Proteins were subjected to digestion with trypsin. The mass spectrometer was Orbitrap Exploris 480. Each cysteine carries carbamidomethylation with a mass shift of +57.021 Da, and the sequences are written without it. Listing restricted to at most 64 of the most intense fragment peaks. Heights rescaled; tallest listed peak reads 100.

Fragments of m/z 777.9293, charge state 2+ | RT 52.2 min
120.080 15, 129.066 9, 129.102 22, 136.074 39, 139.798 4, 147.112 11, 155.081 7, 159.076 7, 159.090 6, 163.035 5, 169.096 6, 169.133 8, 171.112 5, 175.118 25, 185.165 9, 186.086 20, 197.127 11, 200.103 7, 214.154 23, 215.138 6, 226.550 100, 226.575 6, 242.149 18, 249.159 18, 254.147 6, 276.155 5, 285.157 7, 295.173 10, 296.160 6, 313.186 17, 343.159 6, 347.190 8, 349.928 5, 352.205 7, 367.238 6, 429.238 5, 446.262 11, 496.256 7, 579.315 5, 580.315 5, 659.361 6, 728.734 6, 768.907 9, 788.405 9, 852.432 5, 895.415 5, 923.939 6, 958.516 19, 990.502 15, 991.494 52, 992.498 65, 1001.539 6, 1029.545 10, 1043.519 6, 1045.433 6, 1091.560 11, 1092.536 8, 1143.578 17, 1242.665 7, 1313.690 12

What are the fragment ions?
147.112  y1 +K
276.155  y2 +E
347.190  y3 +A
446.262  y4 +V
659.361  y7 +GGV
788.405  y8 +E
958.516  y10 +GL
1029.545  y11 +A
1143.578  y12 +N
1242.665  y13 +V
1313.690  y14 +A
242.149  b2 +QI
313.186  b3 +A
129.102  y1-H2O
429.238  y4-NH3
295.173  b3-H2O
296.160  b3-NH3
579.315  b6-H2O
580.315  b6-NH3
992.498  b11-H2O
214.154  a2
768.907  precursor-H2O++
285.157  int AVN
343.159  int EGGV

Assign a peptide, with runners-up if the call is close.
QIAVNAGLEGGVVAEK, 0.99

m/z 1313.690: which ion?
You are looking at y14 at m/z 1313.690, which corresponds to the last 14 residues (AVNAGLEGGVVAEK), charge 1+.